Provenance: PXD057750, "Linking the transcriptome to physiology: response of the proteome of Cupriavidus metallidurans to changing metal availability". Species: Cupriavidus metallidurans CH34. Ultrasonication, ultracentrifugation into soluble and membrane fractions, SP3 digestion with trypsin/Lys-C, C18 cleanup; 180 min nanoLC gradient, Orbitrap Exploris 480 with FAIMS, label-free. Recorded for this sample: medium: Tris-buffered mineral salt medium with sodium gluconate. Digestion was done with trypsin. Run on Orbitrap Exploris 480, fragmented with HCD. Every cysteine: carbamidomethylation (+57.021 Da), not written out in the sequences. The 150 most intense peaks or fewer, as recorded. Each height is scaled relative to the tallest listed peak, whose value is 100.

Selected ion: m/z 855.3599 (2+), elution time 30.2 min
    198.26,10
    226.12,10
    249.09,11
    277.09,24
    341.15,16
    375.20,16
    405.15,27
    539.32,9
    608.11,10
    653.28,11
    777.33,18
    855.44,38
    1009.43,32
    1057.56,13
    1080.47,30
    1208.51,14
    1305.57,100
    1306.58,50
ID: M[Oxidation]EQPQATMSAEDEAR
Conf.: confident
PTMs: oxidation on M1; Formula: C66H108N20O29S2; Monoisotopic mass: 1708.7032 Da; Mass error: +1.2 ppm; Explained intensity: 82%; Backbone bonds with an ion: 7 of 14; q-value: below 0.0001; Source protein: Uncharacterized protein (Rmet_5600, Q1LBL7); Protein positions: 2-16
Peaks accounted for: 226.12 internal QP, 249.09 a2, 277.09 b2, 341.15 b3-CH4SO, 375.20 y3, 405.15 b3, 653.28 y12++, 777.33 y7, 1009.43 y9, 1080.47 y10, 1208.51 y11, 1305.57 y12, 1306.58 y12 isotope